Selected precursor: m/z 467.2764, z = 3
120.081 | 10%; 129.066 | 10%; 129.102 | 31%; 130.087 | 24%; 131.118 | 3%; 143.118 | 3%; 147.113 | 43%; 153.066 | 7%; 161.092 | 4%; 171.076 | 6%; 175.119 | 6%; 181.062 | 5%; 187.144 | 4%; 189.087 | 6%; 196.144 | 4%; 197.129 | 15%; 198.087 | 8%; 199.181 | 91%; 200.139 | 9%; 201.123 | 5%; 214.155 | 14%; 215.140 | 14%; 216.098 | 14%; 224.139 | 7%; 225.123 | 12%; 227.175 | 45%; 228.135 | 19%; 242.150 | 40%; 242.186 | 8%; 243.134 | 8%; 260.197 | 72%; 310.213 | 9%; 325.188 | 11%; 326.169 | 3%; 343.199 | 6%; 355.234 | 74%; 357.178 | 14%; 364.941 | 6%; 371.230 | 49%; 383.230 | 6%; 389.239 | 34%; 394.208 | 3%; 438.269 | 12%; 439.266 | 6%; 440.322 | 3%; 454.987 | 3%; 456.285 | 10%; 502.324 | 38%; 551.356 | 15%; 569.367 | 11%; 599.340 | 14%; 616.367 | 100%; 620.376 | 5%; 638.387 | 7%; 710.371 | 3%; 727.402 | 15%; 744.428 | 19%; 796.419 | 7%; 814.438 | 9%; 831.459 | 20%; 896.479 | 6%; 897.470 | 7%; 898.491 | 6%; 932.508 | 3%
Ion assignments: 147.113 is y1 | 260.197 is y2 | 389.239 is y3 | 502.324 is y4 | 616.367 is y5 | 744.428 is y6 | 831.459 is y7 | 932.508 is y8 | 227.175 is b2 | 355.234 is b3 | 569.367 is b5 | 129.102 is y1-18 | 130.087 is y1-17 | 242.186 is y2-18 | 371.230 is y3-18 | 599.340 is y5-17 | 727.402 is y6-17 | 814.438 is y7-17 | 551.356 is b5-18 | 638.387 is b6-18 | 199.181 is a2 | 161.092 is int TS-28 | 171.076 is int TS-18 | 187.144 is int LT-28 | 189.087 is int TS | 197.129 is int LT-18 | 198.087 is int SQ-18 | 200.139 is int NI-28 | 214.155 is int LQ-28 | 215.140 is int LT | 216.098 is int SQ | 225.123 is int IE-18 | 228.135 is int NI | 242.150 is int LQ | 243.134 is int IE | 325.188 is int QLT-18 | 343.199 is int QLT | 357.178 is int NIE | 456.285 is int LQLT
Interpretation: LLQLTSQNIEIK - 0.99
Mods: none; Calculated monoisotopic mass: 1398.8082 Da; Error: -0.6 ppm; Explained intensity: 86%; Bond coverage: 10 of 11; Protein: Inactive phospholipase D5 (PLD5, Q8N7P1); Residues: 173-184; Protein's organism: Homo sapiens; Neutral mass: 1398.807 Da

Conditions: Organism of origin: Homo sapiens. Protein digestion was performed with trypsin. Fragmentation by HCD.